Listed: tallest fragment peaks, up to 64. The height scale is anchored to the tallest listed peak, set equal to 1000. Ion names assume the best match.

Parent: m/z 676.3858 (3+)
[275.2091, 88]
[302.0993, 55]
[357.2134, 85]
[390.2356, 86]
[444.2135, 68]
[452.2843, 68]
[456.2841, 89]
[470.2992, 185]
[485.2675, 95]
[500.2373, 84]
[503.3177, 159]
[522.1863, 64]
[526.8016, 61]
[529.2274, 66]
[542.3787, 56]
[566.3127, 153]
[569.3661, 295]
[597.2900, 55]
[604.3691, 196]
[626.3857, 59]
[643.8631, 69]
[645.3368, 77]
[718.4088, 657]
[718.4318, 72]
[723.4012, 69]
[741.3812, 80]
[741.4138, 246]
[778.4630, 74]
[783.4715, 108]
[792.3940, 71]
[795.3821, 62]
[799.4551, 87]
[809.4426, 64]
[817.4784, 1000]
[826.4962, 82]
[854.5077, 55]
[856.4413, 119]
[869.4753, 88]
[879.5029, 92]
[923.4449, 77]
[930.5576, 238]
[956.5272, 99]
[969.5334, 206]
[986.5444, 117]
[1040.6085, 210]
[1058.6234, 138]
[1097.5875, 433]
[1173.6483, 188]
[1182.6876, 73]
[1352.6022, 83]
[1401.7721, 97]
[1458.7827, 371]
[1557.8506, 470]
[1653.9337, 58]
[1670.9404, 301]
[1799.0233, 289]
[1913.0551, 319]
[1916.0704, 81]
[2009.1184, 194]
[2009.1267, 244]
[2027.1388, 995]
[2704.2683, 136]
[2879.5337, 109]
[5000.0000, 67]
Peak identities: y2 (275.2091) | b3 (357.2134) | y3 (390.2356) | b4-H2O (452.2843) | int(DKLV) (456.2841) | b4 (470.2992) | b9 2+ (485.2675) | y4 (503.3177) | b5 (569.3661) | y5 (604.3691) | b6 (626.3857) | y11 2+ (643.8631) | y6 (718.4088) | b7-H2O (723.4012) | b7 (741.4138) | y7 (817.4784) | b8 (854.5077) | y8 (930.5576) | b9 (969.5334) | y9-H2O (1040.6085) | y9 (1058.6234) | b10 (1097.5875) | y10 (1173.6483) | y12 (1401.7721) | y13 (1458.7827) | y14 (1557.8506) | y15-NH3 (1653.9337) | y15 (1670.9404) | y16 (1799.0233) | prec (2027.1388)
Sequence: IDKLVGDLDQIVNTLDKK
Posterior probability: 0.99
Modifications: none | Molecular formula: C89H155N23O30 | Bonds covered: 15 of 17 | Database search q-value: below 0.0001 | Order taken from the database: I1-D2

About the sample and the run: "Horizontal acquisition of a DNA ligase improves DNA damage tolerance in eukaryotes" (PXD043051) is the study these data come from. Sample origin: Adineta vaga. The sample: material: whole animal soluble protein extract. Enzymatic digestion was performed using trypsin. The mass spectrometer was timsTOF Pro.